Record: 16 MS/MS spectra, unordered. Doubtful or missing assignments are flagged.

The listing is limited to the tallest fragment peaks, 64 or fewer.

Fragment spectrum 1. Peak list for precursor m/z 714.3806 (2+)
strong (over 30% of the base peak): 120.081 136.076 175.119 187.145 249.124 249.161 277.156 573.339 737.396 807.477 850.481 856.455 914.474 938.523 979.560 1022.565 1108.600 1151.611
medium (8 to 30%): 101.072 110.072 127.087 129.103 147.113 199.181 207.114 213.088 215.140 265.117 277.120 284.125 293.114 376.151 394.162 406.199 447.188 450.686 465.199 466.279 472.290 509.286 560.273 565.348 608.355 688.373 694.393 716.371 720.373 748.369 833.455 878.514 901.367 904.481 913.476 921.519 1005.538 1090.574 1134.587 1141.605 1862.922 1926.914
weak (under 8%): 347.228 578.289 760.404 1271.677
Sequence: IYETALEVYK[Carbamyl]R (prob. 0.85)
Matched intensity: 46% | Organism: Enterobacter cloacae | Order not shown by the fragments: I1-Y2, Y9-K10
Identified fragments: 175.12: y1 | 509.29: y3 | 608.36: y4 | 737.40: y5 | 850.48: y6 | 921.52: y7 | 1022.57: y8 | 1151.61: y9 | 277.16: b2 | 406.20: b3 | 578.29: b5 | 720.37: y5-NH3 | 833.46: y6-NH3 | 1005.54: y8-NH3 | 1134.59: y9-NH3 | 560.27: b5-H2O | 249.16: a2 | 265.12: internal YE-CO | 293.11: internal YE | 376.15: internal YET-H2O | 394.16: internal YET | 465.20: internal YETA | 136.08: immonium Y

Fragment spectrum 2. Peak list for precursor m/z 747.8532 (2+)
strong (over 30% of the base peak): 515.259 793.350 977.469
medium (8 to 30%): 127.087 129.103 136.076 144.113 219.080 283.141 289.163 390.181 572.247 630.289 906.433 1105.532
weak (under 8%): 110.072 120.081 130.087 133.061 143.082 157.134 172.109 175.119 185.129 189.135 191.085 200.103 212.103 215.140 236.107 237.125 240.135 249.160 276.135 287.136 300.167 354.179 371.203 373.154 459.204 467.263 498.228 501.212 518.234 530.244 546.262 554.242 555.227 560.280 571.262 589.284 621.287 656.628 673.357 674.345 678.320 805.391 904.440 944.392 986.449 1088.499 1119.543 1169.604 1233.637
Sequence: SMK[Carbamyl]QAIYDPENR (prob. 0.90)
Matched intensity: 73% | Order not shown by the fragments: S1-M2, P9-E10
Identified fragments: 175.12: y1 | 289.16: y2 | 515.26: y4 | 630.29: y5 | 793.35: y6 | 906.43: y7 | 977.47: y8 | 1105.53: y9 | 219.08: b2 | 390.18: b3 | 518.23: b4 | 589.28: b5 | 498.23: y4-NH3 | 1088.50: y9-NH3 | 373.15: b3-NH3 | 501.21: b4-NH3 | 571.26: b5-H2O | 572.25: b5-NH3 | 530.24: b9-H2O^2 | 191.09: a2 | 157.13: internal AI-CO | 172.11: internal QA-CO | 185.13: internal AI | 200.10: internal QA | 300.17: internal K[Carbamyl]Q | 371.20: internal K[Carbamyl]QA | 136.08: immonium Y

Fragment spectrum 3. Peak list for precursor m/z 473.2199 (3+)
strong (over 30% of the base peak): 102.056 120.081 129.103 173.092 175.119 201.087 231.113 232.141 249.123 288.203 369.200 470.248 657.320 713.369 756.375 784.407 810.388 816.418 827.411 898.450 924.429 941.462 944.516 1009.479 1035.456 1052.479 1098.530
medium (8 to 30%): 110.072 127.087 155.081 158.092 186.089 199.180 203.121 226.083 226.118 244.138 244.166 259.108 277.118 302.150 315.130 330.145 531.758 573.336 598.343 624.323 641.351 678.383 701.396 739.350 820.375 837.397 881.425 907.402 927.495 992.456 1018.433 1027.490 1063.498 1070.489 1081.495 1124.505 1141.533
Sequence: EFAENADK[Carbamyl]THGR (prob. 0.85)
Matched intensity: 39% | Order not shown by the fragments: E1-F2
Identified fragments: 175.12: y1 | 232.14: y2 | 369.20: y3 | 470.25: y4 | 641.35: y5 | 756.38: y6 | 827.41: y7 | 941.46: y8 | 1070.49: y9 | 1141.53: y10 | 277.12: b2 | 158.09: y1-NH3 | 624.32: y5-NH3 | 739.35: y6-NH3 | 810.39: y7-NH3 | 924.43: y8-NH3 | 1052.48: y9-H2O | 1124.51: y10-NH3 | 259.11: b2-H2O | 330.15: b3-H2O | 102.06: a1 | 249.12: a2 | 315.13: internal AEN | 110.07: immonium H | 120.08: immonium F

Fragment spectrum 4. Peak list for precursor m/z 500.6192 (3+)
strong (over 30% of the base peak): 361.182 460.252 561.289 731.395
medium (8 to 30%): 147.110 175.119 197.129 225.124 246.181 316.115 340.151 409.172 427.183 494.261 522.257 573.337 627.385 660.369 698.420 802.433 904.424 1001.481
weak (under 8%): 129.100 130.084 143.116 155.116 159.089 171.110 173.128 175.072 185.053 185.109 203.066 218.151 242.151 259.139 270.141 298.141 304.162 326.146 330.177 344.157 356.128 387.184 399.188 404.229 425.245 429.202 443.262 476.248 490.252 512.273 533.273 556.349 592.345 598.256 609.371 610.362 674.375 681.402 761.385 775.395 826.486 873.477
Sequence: SK[Carbamyl]AILAAAGIAEDVK (prob. 0.65); or [Carbamyl]-SKAILAAAGIAEDVK (prob. 0.25)
Organism: Enterobacter cloacae
Identified fragments for the leading candidate: 147.11: y1 | 246.18: y2 | 490.25: y4 | 561.29: y5 | 674.38: y6 | 731.40: y7 | 802.43: y8 | 873.48: y9 | 259.14: b2 | 330.18: b3 | 443.26: b4 | 556.35: b5 | 627.39: b6 | 698.42: b7 | 826.49: b9 | 130.08: y1-NH3 | 609.37: b6-H2O | 610.36: b6-NH3 | 681.40: b7-NH3 | 242.15: internal AGI | 316.12: internal AED | 429.20: internal IAED

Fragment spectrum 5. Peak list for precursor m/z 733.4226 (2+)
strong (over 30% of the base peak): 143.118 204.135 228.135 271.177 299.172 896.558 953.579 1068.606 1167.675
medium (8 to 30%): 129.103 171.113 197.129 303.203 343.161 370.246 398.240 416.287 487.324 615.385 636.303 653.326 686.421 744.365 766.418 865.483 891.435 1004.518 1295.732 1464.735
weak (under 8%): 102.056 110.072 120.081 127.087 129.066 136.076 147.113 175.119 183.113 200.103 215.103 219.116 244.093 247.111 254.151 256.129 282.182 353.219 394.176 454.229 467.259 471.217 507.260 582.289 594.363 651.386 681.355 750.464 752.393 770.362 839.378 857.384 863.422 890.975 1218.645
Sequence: AVGAVN[Deamidated]GPIAQAIVGK (prob. 0.99)
Matched intensity: 73% | Organism: Enterobacter cloacae | Order not shown by the fragments: A1-V2, P8-I9
Identified fragments: 147.11: y1 | 204.14: y2 | 303.20: y3 | 416.29: y4 | 487.32: y5 | 615.39: y6 | 686.42: y7 | 896.56: y9 | 953.58: y10 | 1068.61: y11 | 1167.68: y12 | 1295.73: y14 | 171.11: b2 | 228.14: b3 | 299.17: b4 | 398.24: b5 | 129.10: y1-H2O | 143.12: a2 | 271.18: a4 | 370.25: a5 | 129.07: internal GA | 200.10: internal AQ | 215.10: internal VN[Deamidated] | 282.18: internal PIA | 343.16: internal GAVN[Deamidated] | 594.36: internal PIAQAI

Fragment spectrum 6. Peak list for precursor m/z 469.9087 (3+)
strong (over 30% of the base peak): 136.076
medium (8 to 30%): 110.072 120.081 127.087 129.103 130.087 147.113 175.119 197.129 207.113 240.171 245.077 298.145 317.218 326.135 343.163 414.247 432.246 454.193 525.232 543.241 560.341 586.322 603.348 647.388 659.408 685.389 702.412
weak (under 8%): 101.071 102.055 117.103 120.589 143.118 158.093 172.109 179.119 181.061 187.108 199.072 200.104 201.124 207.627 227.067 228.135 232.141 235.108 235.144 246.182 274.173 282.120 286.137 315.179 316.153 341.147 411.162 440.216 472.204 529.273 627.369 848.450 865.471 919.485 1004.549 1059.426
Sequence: EDVQAYVK[Carbamyl]DAVK (prob. 0.90)
Matched intensity: 60% | Order not shown by the fragments: E1-D2, V3-Q4
Identified fragments: 147.11: y1 | 246.18: y2 | 317.22: y3 | 432.25: y4 | 603.35: y5 | 702.41: y6 | 865.47: y7 | 245.08: b2 | 472.20: b4 | 543.24: b5 | 129.10: y1-H2O | 130.09: y1-NH3 | 586.32: y5-NH3 | 685.39: y6-NH3 | 848.45: y7-NH3 | 919.49: y8-NH3 | 227.07: b2-H2O | 326.14: b3-H2O | 454.19: b4-H2O | 525.23: b5-H2O | 102.06: a1 | 316.15: a3 | 172.11: internal QA-CO | 200.10: internal QA | 207.11: internal AY-CO | 228.14: internal VQ | 235.11: internal AY | 343.16: internal DVQ | 101.07: immonium Q | 136.08: immonium Y

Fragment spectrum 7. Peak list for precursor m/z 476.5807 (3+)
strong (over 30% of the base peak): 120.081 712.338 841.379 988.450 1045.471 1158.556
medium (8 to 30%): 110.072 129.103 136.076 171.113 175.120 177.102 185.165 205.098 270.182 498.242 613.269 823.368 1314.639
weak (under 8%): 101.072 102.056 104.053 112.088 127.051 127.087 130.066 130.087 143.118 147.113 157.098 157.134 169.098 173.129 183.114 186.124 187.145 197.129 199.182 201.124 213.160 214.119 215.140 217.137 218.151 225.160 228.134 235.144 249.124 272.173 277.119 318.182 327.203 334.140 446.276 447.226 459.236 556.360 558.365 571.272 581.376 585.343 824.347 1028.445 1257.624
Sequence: LGVLGFEVDH[Carbamidomethyl]ER (prob. 0.50); or LGVLGFEVDHE[Carbamidomethyl]R (prob. 0.20)
Identified fragments for the leading candidate: 175.12: y1 | 498.24: y3 | 613.27: y4 | 712.34: y5 | 841.38: y6 | 988.45: y7 | 1045.47: y8 | 1158.56: y9 | 1257.62: y10 | 1314.64: y11 | 171.11: b2 | 270.18: b3 | 823.37: y6-H2O | 824.35: y6-NH3 | 1028.45: y8-NH3 | 571.27: y9-NH3^2 | 143.12: a2 | 129.10: internal GV-CO | 157.10: internal GV | 177.10: internal GF-CO | 185.17: internal VL-CO | 205.10: internal GF | 213.16: internal VL | 249.12: internal FE-CO | 277.12: internal FE | 318.18: internal LGF | 327.20: internal GVLG | 334.14: internal GFE | 447.23: internal LGFE | 102.06: immonium E | 110.07: immonium H | 112.09: immonium R-NH3 | 120.08: immonium F

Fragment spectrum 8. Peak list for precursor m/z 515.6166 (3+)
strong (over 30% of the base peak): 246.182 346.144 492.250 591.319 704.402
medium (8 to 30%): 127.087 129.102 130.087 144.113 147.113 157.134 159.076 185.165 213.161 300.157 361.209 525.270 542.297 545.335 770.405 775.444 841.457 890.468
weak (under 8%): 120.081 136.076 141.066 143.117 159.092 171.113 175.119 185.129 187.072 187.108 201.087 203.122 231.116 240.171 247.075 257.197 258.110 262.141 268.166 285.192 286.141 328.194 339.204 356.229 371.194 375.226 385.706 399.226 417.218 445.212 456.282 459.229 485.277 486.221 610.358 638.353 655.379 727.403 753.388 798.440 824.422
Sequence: [Carbamyl]-KLAEGLDALVMDVK (prob. 0.60); or K[Carbamyl]LAEGLDALVMDVK (prob. 0.25)
Identified fragments for the leading candidate: 147.11: y1 | 246.18: y2 | 361.21: y3 | 492.25: y4 | 591.32: y5 | 704.40: y6 | 775.44: y7 | 890.47: y8 | 285.19: b2 | 356.23: b3 | 485.28: b4 | 542.30: b5 | 655.38: b6 | 328.19: b6^2 | 770.41: b7 | 385.71: b7^2 | 129.10: y1-H2O | 130.09: y1-NH3 | 268.17: b2-NH3 | 339.20: b3-NH3 | 525.27: b5-NH3 | 638.35: b6-NH3 | 824.42: b8-NH3 | 144.11: a1 | 257.20: a2 | 143.12: internal GL-CO | 157.13: internal LA-CO | 159.08: internal EG-CO | 171.11: internal GL | 185.13: internal LA | 185.17: internal LV-CO | 187.07: internal EG | 201.09: internal AE | 203.12: internal VM-CO | 213.16: internal LV | 231.12: internal VM | 247.08: internal MD | 258.11: internal AEG | 286.14: internal GLD | 300.16: internal EGL | 346.14: internal VMD | 371.19: internal LAEG | 399.23: internal DALV | 445.21: internal VMDV | 459.23: internal LVMD

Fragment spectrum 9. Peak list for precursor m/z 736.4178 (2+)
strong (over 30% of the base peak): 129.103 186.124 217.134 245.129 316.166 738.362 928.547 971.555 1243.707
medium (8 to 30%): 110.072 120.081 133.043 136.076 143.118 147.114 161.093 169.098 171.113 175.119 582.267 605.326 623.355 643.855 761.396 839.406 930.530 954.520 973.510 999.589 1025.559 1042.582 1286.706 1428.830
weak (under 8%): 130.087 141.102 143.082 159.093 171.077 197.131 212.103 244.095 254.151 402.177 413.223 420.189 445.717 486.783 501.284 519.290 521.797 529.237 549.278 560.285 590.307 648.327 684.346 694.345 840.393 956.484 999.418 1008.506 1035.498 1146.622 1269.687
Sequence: GKPFAPLLEK[Carbamyl]NSK (prob. 0.85)
Matched intensity: 39% | Organism: Enterobacter cloacae | Order not shown by the fragments: G1-K2, P3-F4, P6-L8, K10-S12
Identified fragments: 147.11: y1 | 519.29: y4 | 648.33: y5 | 971.56: y8 | 1042.58: y9 | 521.80: y9^2 | 1286.71: y11 | 643.86: y11^2 | 186.12: b2 | 501.28: b5 | 129.10: y1-H2O | 130.09: y1-NH3 | 954.52: y8-NH3 | 1025.56: y9-NH3 | 1269.69: y11-NH3 | 169.10: b2-NH3 | 413.22: b4-NH3 | 316.17: internal PFA | 120.08: immonium F

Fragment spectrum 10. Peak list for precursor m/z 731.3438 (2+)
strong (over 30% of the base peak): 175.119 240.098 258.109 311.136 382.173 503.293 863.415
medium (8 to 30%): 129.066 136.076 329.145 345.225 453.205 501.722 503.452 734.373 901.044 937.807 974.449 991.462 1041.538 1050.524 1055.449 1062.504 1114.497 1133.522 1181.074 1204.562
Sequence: EQAAAQESANLSS[Formyl]K (prob. 0.15); or EQAAAQESANLS[Formyl]SK (prob. 0.15); or EQAAAQES[Formyl]ANLSSK (prob. 0.10)
Identified fragments for the leading candidate: 734.37: y7 | 863.42: y8 | 991.46: y9 | 1062.50: y10 | 1133.52: y11 | 1204.56: y12 | 258.11: b2 | 329.15: b3 | 974.45: y9-NH3 | 240.10: b2-H2O | 311.14: b3-H2O | 382.17: b4-H2O | 453.21: b5-H2O

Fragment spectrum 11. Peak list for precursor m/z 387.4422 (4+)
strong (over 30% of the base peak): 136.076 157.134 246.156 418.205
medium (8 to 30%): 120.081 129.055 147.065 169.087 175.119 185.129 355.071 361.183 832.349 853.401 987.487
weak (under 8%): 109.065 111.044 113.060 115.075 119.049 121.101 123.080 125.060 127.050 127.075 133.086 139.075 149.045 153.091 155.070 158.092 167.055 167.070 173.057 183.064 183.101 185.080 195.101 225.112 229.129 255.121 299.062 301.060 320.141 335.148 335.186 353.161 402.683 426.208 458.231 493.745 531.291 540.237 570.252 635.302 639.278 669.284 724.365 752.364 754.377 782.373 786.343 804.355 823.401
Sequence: ALPELSFAYLGDAR, carrying an aluminium ion in place of three protons (+23.958 Da) at an undetermined site (prob. 0.90)
Organism: Enterobacter cloacae
Identified fragments: 175.12: y1 | 246.16: y2 | 361.18: y3 | 418.21: y4 | 531.29: y5 | 185.13: b2 | 635.30: b6 | 782.37: b7 | 853.40: b8 | 158.09: y1-NH3 | 229.13: y2-NH3 | 157.13: a2 | 754.38: a7 | 173.06: internal GD | 669.28: internal PE[Cation:Al]LSFA | 120.08: immonium F | 136.08: immonium Y

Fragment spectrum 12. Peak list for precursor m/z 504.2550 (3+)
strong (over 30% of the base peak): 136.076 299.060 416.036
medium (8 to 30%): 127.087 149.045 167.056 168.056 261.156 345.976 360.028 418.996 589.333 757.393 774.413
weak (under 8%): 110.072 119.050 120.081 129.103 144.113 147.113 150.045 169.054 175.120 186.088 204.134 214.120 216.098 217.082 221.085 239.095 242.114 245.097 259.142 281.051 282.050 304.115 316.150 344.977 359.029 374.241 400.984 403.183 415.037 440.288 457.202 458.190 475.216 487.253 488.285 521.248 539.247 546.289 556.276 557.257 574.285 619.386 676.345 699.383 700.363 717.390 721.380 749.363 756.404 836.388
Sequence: K[Carbamyl]SSEVYGQTNIGGK (prob. 0.60); or [Carbamyl]-KSSEVYGQTNIGGK (prob. 0.30)
Organism: Enterobacter cloacae
Identified fragments for the leading candidate: 147.11: y1 | 204.13: y2 | 261.16: y3 | 374.24: y4 | 488.29: y5 | 589.33: y6 | 717.39: y7 | 774.41: y8 | 259.14: b2 | 475.22: b4 | 574.29: b5 | 129.10: y1-H2O | 699.38: y7-H2O | 700.36: y7-NH3 | 756.40: y8-H2O | 757.39: y8-NH3 | 242.11: b2-NH3 | 457.20: b4-H2O | 458.19: b4-NH3 | 556.28: b5-H2O | 557.26: b5-NH3 | 144.11: a1 | 546.29: a5 | 304.12: internal SSE | 316.15: internal SEV | 403.18: internal SSEV | 136.08: immonium Y

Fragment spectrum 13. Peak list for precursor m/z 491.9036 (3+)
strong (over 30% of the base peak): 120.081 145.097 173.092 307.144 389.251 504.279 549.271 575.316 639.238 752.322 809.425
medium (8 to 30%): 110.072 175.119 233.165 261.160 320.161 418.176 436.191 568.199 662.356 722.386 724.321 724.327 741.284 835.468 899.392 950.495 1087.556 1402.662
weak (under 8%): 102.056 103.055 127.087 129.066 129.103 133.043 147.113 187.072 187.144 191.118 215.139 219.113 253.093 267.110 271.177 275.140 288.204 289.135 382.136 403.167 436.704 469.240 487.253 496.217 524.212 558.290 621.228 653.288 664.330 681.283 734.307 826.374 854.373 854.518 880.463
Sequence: AGEEHDIFAN[Deamidated]TLR (prob. 0.99)
Matched intensity: 59% | Order not shown by the fragments: none
Identified fragments: 175.12: y1 | 288.20: y2 | 389.25: y3 | 504.28: y4 | 575.32: y5 | 722.39: y6 | 835.47: y7 | 950.50: y8 | 1087.56: y9 | 1402.66: y12 | 129.07: b2 | 524.21: b5 | 639.24: b6 | 752.32: b7 | 899.39: b8 | 271.18: y2-NH3 | 487.25: y4-NH3 | 558.29: y5-NH3 | 621.23: b6-H2O | 734.31: b7-H2O | 496.22: a5 | 724.33: a7 | 187.07: internal GE | 187.14: internal TL-CO | 191.12: internal FA-CO | 215.14: internal TL | 219.11: internal FA | 233.17: internal IF-CO | 253.09: internal HD | 261.16: internal IF | 267.11: internal EH | 382.14: internal EHD | 102.06: immonium E | 110.07: immonium H | 120.08: immonium F

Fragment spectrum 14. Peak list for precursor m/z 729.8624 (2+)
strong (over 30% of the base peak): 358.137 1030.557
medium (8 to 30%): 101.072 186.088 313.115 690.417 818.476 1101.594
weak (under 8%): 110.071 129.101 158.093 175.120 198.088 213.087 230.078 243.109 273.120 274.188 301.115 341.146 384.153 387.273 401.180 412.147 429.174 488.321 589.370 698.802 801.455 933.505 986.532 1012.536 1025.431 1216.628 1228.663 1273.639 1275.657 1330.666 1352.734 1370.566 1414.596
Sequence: [Carbamidomethyl]-AGGDAPDQTTTIVR (prob. 0.85)
Matched intensity: 89% | Order not shown by the fragments: none
Identified fragments: 175.12: y1 | 274.19: y2 | 387.27: y3 | 488.32: y4 | 589.37: y5 | 690.42: y6 | 818.48: y7 | 933.51: y8 | 1030.56: y9 | 1101.59: y10 | 1216.63: y11 | 1273.64: y12 | 1330.67: y13 | 186.09: b2 | 243.11: b3 | 358.14: b4 | 429.17: b5 | 801.46: y7-NH3 | 1012.54: y9-H2O | 101.07: a1 | 158.09: a2 | 401.18: a5 | 213.09: internal PD | 230.08: internal GGD | 301.12: internal GGDA | 341.15: internal PDQ

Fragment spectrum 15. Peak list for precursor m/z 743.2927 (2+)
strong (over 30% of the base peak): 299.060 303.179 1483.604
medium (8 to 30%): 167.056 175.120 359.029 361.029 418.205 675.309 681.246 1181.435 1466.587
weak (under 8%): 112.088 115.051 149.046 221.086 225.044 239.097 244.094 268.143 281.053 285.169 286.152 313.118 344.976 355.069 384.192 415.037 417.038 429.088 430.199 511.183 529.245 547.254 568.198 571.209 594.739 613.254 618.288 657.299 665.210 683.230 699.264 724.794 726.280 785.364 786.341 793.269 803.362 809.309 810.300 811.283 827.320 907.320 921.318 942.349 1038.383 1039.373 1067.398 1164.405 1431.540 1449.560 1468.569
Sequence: GGESVNDQGAEDQR and an aluminium ion in place of three protons (+23.958 Da), position not fixed by the fragments (prob. 0.90)
Identified fragments: 175.12: y1 | 303.18: y2 | 418.21: y3 | 547.25: y4 | 618.29: y5 | 675.31: y6 | 803.36: y7 | 942.35: y8 | 115.05: b2 | 244.09: b3 | 430.20: b5 | 683.23: b7 | 811.28: b8 | 285.17: y2-H2O | 286.15: y2-NH3 | 529.25: y4-H2O | 657.30: y6-H2O | 785.36: y7-H2O | 786.34: y7-NH3 | 1038.38: y9-H2O | 1039.37: y9-NH3 | 313.12: b4-H2O | 665.21: b7-H2O | 793.27: b8-H2O | 112.09: immonium R-NH3

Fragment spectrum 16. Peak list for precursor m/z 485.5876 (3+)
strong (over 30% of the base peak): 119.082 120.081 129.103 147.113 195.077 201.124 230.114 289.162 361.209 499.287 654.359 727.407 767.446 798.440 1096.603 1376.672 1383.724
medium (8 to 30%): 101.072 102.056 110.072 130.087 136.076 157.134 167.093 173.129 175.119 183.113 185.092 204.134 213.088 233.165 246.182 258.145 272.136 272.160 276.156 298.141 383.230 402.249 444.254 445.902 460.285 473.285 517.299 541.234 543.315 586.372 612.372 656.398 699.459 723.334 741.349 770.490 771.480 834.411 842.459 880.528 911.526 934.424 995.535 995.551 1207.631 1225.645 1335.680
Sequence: TQETDLLH[Carbamidomethyl]AIEK (prob. 0.55)
Identified fragments: 147.11: y1 | 276.16: y2 | 654.36: y5 | 767.45: y6 | 880.53: y7 | 995.55: y8 | 1096.60: y9 | 1225.65: y10 | 230.11: b2 | 129.10: y1-H2O | 130.09: y1-NH3 | 258.15: y2-H2O | 1207.63: y10-H2O | 213.09: b2-NH3 | 101.07: immonium Q | 102.06: immonium E | 110.07: immonium H

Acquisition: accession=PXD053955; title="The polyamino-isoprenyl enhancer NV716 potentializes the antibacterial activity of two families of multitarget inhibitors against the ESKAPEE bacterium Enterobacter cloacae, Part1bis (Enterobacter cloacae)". The specimen is from Enterobacter cloacae. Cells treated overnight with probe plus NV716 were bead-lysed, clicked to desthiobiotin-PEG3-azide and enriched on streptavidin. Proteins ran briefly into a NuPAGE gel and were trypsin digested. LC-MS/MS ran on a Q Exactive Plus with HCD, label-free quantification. Peptides were produced with trypsin as the protease. The experiment used Q Exactive Plus as its mass spectrometer. Fragment m/z values are singly charged equivalents where a charge could be assigned, and as recorded otherwise.